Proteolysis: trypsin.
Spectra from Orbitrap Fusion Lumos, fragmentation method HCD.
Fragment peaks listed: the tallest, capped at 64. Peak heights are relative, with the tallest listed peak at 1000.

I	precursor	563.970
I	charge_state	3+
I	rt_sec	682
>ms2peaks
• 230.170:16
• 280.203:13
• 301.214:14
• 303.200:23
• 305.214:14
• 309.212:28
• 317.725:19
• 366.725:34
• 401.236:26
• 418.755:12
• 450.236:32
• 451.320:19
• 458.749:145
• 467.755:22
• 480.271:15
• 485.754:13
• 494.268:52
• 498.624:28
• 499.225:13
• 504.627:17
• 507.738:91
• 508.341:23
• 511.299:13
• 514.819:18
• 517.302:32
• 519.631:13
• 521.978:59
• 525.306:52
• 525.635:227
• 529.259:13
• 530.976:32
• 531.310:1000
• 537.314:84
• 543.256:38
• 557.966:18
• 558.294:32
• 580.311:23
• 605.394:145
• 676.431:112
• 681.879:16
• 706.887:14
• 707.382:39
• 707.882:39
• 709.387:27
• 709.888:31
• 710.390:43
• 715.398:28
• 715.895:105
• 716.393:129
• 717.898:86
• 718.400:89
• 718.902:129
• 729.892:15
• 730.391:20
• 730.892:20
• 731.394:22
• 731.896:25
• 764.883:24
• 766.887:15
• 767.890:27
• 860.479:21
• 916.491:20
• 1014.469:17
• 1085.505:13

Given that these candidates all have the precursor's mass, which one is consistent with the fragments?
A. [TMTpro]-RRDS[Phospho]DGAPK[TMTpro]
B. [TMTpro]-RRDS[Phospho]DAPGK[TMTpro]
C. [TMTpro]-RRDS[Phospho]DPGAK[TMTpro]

Answer: B ([TMTpro]-RRDS[Phospho]DAPGK[TMTpro]).

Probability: 0.99
Annotation: 303.200 = y(3)(2+), 305.214 = cleaved tag, 309.212 = b(2)(2+), 366.725 = b(3)(2+), 401.236 = b(4)-H3PO4(2+), 451.320 = y(1), 458.749 = b(5)-H3PO4(2+), 494.268 = b(6)-H3PO4(2+), 499.225 = b(5)-NH3(2+), 507.738 = b(5)(2+), 508.341 = y(2), 531.310 = prec-H3PO4(3+), 543.256 = b(6)(2+), 557.966 = prec-H2O(3+), 558.294 = prec-NH3(3+), 605.394 = y(3), 676.431 = y(4), 860.479 = y(6)-H3PO4, 916.491 = b(5)-H3PO4, 1014.469 = b(5), 1085.505 = b(6)